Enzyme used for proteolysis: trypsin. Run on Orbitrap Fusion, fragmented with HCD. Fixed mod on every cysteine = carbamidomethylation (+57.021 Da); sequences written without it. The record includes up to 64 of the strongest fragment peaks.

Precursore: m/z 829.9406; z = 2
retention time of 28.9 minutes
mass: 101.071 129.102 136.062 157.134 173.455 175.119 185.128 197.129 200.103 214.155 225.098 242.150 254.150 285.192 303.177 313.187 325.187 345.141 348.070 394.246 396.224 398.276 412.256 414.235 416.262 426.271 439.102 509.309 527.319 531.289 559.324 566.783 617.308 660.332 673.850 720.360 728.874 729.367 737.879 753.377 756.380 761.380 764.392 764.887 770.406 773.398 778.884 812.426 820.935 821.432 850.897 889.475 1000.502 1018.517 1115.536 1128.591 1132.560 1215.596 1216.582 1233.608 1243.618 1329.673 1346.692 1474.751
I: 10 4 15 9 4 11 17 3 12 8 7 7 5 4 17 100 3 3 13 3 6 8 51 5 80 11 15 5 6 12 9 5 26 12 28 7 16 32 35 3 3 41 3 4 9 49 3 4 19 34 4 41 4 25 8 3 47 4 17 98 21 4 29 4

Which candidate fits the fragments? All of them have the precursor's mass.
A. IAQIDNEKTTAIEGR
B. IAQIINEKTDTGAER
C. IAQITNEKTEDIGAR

Candidate C, IAQITNEKTEDIGAR. Matched b and y ion counts: 11 for A, 11 for B and 24 for C.

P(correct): 99%
Labelled peaks: y1+ = 175.12, y3+ = 303.18, y4+ = 416.26, y5+ = 531.29, y6+ = 660.33, y7+ = 761.38, y8+ = 889.48, y9+ = 1018.52, y10+ = 1132.56, y10++ = 566.78, y11+ = 1233.61, y11++ = 617.31, y12+ = 1346.69, y12++ = 673.85, y13+ = 1474.75, y13++ = 737.88, y14++ = 773.40, b2+ = 185.13, b3+ = 313.19, b4+ = 426.27, b5+ = 527.32, b7+ = 770.41, b10+ = 1128.59, b11+ = 1243.62, y9-H2O+ = 1000.50, y10-NH3+ = 1115.54, y11-H2O+ = 1215.60, y11-NH3+ = 1216.58, y12-NH3+ = 1329.67, y13-H2O++ = 728.87, y13-NH3++ = 729.37, y14-H2O++ = 764.39, y14-NH3++ = 764.89, b5-H2O+ = 509.31, b7-NH3+ = 753.38, a2+ = 157.13, a3+ = 285.19, a4+ = 398.28, prec-H2O++ = 820.94, prec-NH3++ = 821.43, int(AQ) = 200.10, int(QI-CO) = 214.16, int(QI) = 242.15, int(TNE) = 345.14, int(AQIT) = 414.24, imm. Q = 101.07